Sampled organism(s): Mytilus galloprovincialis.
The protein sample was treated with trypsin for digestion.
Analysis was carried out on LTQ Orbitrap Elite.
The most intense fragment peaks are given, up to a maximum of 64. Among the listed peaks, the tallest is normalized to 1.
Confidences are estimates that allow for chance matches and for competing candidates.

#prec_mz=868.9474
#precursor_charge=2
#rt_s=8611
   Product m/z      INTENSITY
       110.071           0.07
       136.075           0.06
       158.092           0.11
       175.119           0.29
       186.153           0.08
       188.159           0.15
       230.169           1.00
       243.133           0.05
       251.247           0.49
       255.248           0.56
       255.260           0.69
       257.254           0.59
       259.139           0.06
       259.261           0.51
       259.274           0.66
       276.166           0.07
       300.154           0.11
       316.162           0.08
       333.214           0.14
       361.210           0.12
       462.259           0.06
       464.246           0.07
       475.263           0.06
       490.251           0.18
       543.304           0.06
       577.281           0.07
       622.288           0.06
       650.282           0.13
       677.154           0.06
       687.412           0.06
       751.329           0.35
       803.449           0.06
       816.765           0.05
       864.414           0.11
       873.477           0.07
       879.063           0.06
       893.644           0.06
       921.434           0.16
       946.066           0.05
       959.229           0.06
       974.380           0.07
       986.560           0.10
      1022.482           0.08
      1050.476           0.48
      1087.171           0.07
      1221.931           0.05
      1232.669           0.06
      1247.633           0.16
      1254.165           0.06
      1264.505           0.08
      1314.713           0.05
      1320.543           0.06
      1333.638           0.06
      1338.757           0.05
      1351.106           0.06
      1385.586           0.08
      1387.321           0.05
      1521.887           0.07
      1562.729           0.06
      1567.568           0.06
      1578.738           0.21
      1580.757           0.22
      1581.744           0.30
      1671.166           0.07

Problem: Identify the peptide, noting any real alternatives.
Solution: (tmt)-MEC(cam)TLGEIVAAGTR (very high)

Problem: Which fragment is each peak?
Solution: cleaved tag = 230.169, b(7) = 1050.476, b(4) = 751.329, y(1) = 175.119, b(2) = 490.251, b(6) = 921.434, y(12) = 1247.633, a(1) = 333.214, b(3) = 650.282, b(1) = 361.210, y(1)-NH3 = 158.092, int. LGE = 300.154, b(5) = 864.414, y(10) = 986.560, a(7) = 1022.482, y(3)-NH3 = 316.162, y(2) = 276.166, y(9) = 873.477, y(2)-NH3 = 259.139, y(5) = 475.263, a(3) = 622.288, a(2) = 462.259, y(7) = 687.412

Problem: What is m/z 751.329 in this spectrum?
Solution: For m/z 751.329, the assignment is b(4): the first 4 residues (MECT), charge 1+.

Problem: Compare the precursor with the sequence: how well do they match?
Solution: The calculated m/z is 868.9473, so the error is +0.2 ppm.

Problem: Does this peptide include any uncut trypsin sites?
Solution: None.